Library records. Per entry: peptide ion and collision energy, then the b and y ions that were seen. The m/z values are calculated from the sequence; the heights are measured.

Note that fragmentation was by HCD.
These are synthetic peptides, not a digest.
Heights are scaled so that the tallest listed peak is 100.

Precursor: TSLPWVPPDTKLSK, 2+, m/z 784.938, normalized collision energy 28
189.087 2 b2+
234.145 1 y2+
302.171 1 b3+
399.224 1 b4+
443.256 2 y8++
576.372 3 y5+
585.303 3 b5+
634.356 40 y11++
684.372 7 b6+
690.898 5 y12++
691.398 4 y6+
788.451 3 y7+
885.504 100 y8+
984.572 12 y9+
1170.652 4 y10+
1267.704 11 y11+

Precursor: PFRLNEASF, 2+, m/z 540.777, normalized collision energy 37
166.086 95 y1+
245.128 3 b2+
253.118 48 y2+
314.682 14 b5++
379.203 39 b6++
401.230 21 b3+
414.722 17 b7++
458.238 3 b8++
514.314 5 b4+
628.357 28 b5+
757.399 100 b6+
828.436 44 b7+
836.426 6 y7+
915.468 18 b8+
983.495 13 y8+

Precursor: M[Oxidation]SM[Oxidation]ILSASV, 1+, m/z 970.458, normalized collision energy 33
205.118 2 y2+
235.075 31 b2+
382.110 100 b3+
495.194 45 b4+
608.278 7 b5+
766.347 1 b7+

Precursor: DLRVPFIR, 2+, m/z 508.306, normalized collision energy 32
175.119 12 y1+
229.118 3 b2+
385.219 3 b3+
394.250 3 y6++
450.793 100 y7++
484.288 2 b4+
532.324 12 y4+
631.393 6 y5+
728.409 6 b6+
841.493 4 b7+

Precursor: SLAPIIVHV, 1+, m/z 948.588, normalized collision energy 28
255.145 100 y2+
272.160 7 b3+
354.214 53 y3+
369.213 12 b4+
467.298 35 y4+
482.297 34 b5+
595.381 45 b6+
677.434 73 y6+
694.450 44 b7+
748.472 20 y7+
831.509 57 b8+

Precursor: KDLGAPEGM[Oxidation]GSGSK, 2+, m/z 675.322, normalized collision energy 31
147.113 6 y1+
234.145 4 y2+
244.129 29 b2+
291.166 5 y3+
357.213 19 b3+
378.198 3 y4+
414.235 6 b4+
433.190 6 y9++
435.220 9 y5+
468.708 1 y10++
485.272 52 b5+
553.761 1 y12++
582.255 2 y6+
639.277 14 y7+
711.367 7 b7+
768.319 3 y8+
865.372 100 y9+
915.424 2 b9+
936.409 12 y10+
993.431 28 y11+
1059.478 1 b11+
1106.515 18 y12+
1116.499 2 b12+
1203.531 4 b13+
1221.542 20 y13+

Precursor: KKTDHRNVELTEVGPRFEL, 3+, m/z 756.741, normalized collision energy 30
129.102 74 b2++
132.102 5 y1+
257.197 14 b2+
409.232 3 y7++
440.741 3 b7++
473.272 19 b4+
490.275 8 b8++
524.277 1 y9++
554.797 23 b9++
610.331 3 b5+
611.339 21 b10++
661.367 13 y5+
661.862 14 b11++
718.388 42 y6+
726.384 21 b12++
775.918 13 b13++
804.429 4 b14++
817.457 27 y7+
829.947 6 y14++
898.476 100 y15++
946.499 18 y8+
955.990 13 y16++
1006.513 92 y17++
1047.547 22 y9+
1069.061 3 b18++
1070.561 46 y18++
1160.631 10 y10+
1289.674 4 y11+

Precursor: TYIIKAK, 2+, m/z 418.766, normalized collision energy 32
147.113 14 y1+
218.150 41 y2+
265.118 58 b2+
286.710 5 y5++
346.245 60 y3+
368.242 7 y6++
378.202 7 b3+
459.329 57 y4+
572.413 100 y5+
735.476 12 y6+